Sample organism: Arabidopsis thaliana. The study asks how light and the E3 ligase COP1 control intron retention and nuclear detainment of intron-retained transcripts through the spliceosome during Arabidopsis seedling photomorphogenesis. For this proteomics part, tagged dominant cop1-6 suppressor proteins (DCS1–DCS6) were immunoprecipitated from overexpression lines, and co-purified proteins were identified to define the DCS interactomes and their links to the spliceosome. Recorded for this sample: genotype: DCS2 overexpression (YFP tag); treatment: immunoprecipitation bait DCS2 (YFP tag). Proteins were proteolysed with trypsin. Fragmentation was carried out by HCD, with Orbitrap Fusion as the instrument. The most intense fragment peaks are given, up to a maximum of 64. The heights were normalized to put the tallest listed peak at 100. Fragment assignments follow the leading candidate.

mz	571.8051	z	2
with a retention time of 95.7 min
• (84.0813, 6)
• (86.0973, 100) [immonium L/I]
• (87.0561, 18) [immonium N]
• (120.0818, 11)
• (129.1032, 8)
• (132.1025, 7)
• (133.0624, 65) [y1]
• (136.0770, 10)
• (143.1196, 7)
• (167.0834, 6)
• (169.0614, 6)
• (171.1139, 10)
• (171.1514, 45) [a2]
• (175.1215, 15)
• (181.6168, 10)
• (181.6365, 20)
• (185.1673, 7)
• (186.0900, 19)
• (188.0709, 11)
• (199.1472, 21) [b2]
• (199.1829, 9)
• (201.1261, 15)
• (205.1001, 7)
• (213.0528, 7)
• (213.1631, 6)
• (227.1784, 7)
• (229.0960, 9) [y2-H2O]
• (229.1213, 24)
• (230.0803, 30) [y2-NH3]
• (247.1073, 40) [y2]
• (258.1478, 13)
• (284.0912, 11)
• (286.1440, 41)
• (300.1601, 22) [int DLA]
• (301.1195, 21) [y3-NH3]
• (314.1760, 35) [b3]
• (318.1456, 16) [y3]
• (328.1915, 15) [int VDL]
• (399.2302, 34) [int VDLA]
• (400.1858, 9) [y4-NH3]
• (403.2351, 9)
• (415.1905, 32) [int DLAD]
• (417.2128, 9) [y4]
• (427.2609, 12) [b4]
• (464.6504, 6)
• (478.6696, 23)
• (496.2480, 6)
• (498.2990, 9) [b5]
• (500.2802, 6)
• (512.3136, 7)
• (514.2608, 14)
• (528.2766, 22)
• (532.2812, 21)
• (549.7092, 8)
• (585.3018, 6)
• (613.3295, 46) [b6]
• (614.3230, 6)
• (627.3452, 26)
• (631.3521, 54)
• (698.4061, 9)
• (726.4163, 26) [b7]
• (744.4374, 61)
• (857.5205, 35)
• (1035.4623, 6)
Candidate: VVDLADIVANN
Chance of being right: 99%
Modified residues: none; Precursor error: -2.0 ppm; Share of listed intensity explained: 50%; Bonds covered: 9 of 10; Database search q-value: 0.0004; Measured neutral mass: 1141.596 Da; Specificity: one end was not made by the enzyme; Order not fixed by the main ion series: none